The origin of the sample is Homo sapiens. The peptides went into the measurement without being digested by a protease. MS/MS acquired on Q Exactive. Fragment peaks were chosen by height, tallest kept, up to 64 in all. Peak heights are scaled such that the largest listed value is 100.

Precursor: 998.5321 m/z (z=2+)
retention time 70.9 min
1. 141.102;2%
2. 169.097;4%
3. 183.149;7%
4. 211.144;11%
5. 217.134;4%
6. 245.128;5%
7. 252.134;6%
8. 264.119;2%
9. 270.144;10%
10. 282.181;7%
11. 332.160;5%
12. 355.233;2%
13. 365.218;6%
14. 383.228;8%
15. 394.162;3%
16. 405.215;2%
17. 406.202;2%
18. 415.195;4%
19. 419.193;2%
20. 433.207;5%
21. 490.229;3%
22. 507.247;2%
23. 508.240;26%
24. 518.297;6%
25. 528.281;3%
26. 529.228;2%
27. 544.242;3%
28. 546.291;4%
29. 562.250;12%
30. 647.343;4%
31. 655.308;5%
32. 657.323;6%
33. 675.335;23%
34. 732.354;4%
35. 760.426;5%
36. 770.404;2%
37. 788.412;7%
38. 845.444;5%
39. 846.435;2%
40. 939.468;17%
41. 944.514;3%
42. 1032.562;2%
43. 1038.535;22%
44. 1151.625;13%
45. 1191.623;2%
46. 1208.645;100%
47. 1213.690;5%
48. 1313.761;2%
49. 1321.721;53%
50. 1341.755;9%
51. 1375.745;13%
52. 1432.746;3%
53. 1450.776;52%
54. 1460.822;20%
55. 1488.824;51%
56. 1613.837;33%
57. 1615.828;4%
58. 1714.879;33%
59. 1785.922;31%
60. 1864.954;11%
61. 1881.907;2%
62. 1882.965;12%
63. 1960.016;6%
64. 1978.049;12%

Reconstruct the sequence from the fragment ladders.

Converting the precursor at m/z 998.5321 (2+) to neutral mass gives 1995.050 Da.

y series, reading in from the C-terminus, initial value water plus a proton (19.018):
y 264.119: +245.101 = a gap that could be M + N
y 508.240: +244.121 = a gap that could be F + P, or L/I + M
y 655.308: +147.068 = F
y 939.468: +284.160 = a gap that could be Q + R
y 1038.535: +99.067 = V
y 1151.625: +113.090 = L/I
y 1208.645: +57.020 = G
y 1321.721: +113.076 = L/I
y 1450.776: +129.055 = E
y 1613.837: +163.061 = Y
y 1714.879: +101.042 = T
y 1785.922: +71.043 = A
y 1882.965: +97.043 = P
Going from the last y ion to the whole peptide (MH+): 113.09 = L/I

Starting from a proton (1.007), the b series reads from the N-terminus:
b2 211.144: +210.137 = a gap that could be L/I + P
b3 282.181: +71.037 = A
b4 383.228: +101.047 = T
b5 546.291: +163.063 = Y
b6 675.335: +129.044 = E
b7 788.412: +113.077 = L/I
b8 845.444: +57.032 = G
b 1213.690: +368.246 = an unassigned stretch
b 1341.755: +128.065 = Q
b 1488.824: +147.069 = F

The complement of y 939.468 lies 156.09 from b 1213.690: R

Together the steps give LPATYELGLVRQF{244.121}{245.101}, with each open stretch written as its mass. Read L as L or I.

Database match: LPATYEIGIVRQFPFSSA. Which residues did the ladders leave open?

244.121 Da is PF, whose residues add up to 244.121.
245.101 Da is SSA, whose residues add up to 245.101.
Whole peptide: calculated 1995.047 Da, measured 1995.050.

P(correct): 99%
Identified fragments: 264.119 [y(3)+] | 508.240 [y(5)+] | 655.308 [y(6)+] | 939.468 [y(8)+] | 1038.535 [y(9)+] | 1151.625 [y(10)+] | 1208.645 [y(11)+] | 1321.721 [y(12)+] | 1450.776 [y(13)+] | 1613.837 [y(14)+] | 1714.879 [y(15)+] | 1785.922 [y(16)+] | 1882.965 [y(17)+] | 211.144 [b(2)+] | 282.181 [b(3)+] | 383.228 [b(4)+] | 546.291 [b(5)+] | 675.335 [b(6)+] | 788.412 [b(7)+] | 845.444 [b(8)+] | 1213.690 [b(11)+] | 1341.755 [b(12)+] | 1488.824 [b(13)+] | 490.229 [y(5)-H2O+] | 1191.623 [y(11)-NH3+] | 1432.746 [y(13)-H2O+] | 1864.954 [y(17)-H2O+] | 365.218 [b(4)-H2O+] | 528.281 [b(5)-H2O+] | 657.323 [b(6)-H2O+] | 770.404 [b(7)-H2O+] | 183.149 [a(2)+] | 355.233 [a(4)+] | 518.297 [a(5)+] | 647.343 [a(6)+] | 760.426 [a(7)+] | 1313.761 [a(12)+] | 1460.822 [a(13)+] | 141.102 [int PA-CO] | 169.097 [int PA] | 217.134 [int FP-CO] | 245.128 [int FP] | 252.134 [int PAT-H2O] | 270.144 [int PAT] | 332.160 [int PFS] | 394.162 [int TYE] | 419.193 [int PFSS] | 433.207 [int PATY] | 507.247 [int TYEI] | 562.250 [int PATYE]